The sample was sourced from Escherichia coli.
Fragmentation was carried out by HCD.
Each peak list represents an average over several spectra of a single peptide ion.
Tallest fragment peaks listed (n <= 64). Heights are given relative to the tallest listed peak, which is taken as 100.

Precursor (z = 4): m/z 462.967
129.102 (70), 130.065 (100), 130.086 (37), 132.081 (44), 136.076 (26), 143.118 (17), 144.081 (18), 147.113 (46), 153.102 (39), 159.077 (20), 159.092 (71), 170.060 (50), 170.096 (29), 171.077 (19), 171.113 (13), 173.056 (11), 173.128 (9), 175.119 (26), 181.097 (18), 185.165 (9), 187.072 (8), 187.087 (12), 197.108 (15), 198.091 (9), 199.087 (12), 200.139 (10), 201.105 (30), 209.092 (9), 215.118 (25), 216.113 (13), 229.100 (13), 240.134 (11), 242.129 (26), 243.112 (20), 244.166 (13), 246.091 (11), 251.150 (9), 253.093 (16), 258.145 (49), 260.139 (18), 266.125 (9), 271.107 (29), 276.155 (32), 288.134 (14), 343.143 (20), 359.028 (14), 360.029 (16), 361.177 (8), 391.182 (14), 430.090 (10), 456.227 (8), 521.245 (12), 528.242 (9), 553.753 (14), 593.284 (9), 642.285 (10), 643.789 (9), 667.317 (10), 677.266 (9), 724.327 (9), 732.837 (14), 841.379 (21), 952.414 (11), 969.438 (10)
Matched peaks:
* 147.11 = y1
* 276.16 = y2
* 391.18 = y3
* 528.24 = y4
* 642.29 = y5
* 841.38 = y7
* 969.44 = y8
* 553.75 = y9²⁺
* 667.32 = y11²⁺
* 732.84 = y12²⁺
* 521.25 = y13³⁺
* 288.13 = b2
* 129.10 = y1-H2O
* 130.09 = y1-NH3
* 258.15 = y2-H2O
* 187.09 = y3-H2O²⁺
* 952.41 = y8-NH3
* 724.33 = y12-NH3²⁺
* 260.14 = a2
* 343.14 = int. PMN
* 456.23 = int. PMNL
* 593.28 = int. PMNLH
* 159.09 = imm(W)
Proposed peptide: WTPMNLHQAQNHDEK, firm
Modifications: none
Formula: C79H117N25O25S
Cleavages seen: 11 of 14
Taxon: Escherichia coli